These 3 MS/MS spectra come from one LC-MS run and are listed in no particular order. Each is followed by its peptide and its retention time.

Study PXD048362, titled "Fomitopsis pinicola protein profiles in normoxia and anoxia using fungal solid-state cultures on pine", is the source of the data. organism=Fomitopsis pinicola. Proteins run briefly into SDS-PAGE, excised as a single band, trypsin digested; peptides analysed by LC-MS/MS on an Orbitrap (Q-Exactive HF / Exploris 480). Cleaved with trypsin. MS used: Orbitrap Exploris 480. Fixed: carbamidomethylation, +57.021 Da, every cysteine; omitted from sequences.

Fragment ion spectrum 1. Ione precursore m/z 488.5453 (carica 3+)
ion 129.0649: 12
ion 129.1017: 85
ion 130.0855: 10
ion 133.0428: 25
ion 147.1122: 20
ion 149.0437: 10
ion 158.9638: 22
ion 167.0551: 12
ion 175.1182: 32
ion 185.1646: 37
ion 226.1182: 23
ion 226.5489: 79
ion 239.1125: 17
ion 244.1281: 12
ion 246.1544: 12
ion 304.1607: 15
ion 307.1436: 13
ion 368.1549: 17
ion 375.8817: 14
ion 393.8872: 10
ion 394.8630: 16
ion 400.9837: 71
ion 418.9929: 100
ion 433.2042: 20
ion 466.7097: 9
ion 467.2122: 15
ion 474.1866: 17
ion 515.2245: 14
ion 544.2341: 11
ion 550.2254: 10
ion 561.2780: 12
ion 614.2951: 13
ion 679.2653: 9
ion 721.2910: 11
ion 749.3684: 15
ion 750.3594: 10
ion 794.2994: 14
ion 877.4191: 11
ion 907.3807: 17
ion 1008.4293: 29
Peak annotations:
y1 175.1182
y2 304.1607
y3 433.2042
y5 721.2910
b2 239.1125
b3 368.1549
b4 515.2245
b5 614.2951
y4-NH3 544.2341
imm(C(cam)) 133.0428
Match: THEFVECQEER
Estimated confidence: 0.99
Probable second peptide in the scan: VIDKTLDENECK, 3+, precursor 488.57. Ions: y1 147.1122, y2 307.1436, y4 550.2254, y5 679.2653, y6 794.2994, y7 907.3807, y8 1008.4293
RT (min): 17.3

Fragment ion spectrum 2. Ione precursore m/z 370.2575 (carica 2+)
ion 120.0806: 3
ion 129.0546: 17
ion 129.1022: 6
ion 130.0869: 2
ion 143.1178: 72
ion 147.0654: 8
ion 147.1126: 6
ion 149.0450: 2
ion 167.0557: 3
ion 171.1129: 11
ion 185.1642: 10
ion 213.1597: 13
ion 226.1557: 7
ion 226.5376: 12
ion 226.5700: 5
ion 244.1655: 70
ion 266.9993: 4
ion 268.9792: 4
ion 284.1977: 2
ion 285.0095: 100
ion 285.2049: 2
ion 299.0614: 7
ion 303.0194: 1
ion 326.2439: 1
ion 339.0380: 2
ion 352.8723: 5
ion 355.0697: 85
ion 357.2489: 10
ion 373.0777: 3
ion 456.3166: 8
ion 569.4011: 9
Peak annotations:
y1 147.1126
y2 244.1655
y3 357.2489
y4 456.3166
y5 569.4011
y5++ 285.2049
b2 171.1129
b3 284.1977
y1-H2O 129.1022
y1-NH3 130.0869
y2-H2O 226.1557
a2 143.1178
internal IIV 326.2439
Match: GIIVIPK
Estimated confidence: 0.95
RT (min): 46.3

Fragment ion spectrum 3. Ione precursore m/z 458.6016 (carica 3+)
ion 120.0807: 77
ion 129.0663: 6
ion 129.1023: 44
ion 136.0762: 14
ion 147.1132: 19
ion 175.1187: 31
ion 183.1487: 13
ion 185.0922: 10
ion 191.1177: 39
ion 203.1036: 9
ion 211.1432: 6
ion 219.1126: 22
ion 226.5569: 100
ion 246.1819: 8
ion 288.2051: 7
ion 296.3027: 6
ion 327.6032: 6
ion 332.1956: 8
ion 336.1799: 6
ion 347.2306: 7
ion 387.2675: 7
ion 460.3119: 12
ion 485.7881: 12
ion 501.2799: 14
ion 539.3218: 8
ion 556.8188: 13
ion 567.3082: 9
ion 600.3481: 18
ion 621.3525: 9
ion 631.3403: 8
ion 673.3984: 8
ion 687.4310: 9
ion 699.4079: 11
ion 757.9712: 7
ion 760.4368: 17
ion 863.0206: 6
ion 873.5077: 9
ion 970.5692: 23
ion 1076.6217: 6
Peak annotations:
y1 175.1187
y2 288.2051
y3 387.2675
y6 673.3984
y7 760.4368
y8 873.5077
y9 970.5692
y9++ 485.7881
b2 219.1126
b5 501.2799
b12++ 600.3481
a2 191.1177
internal PL-CO 183.1487
internal PL 211.1432
imm(F) 120.0807
Match: AFGKPLSSQAVIR
Estimated confidence: 0.99
RT (min): 32.9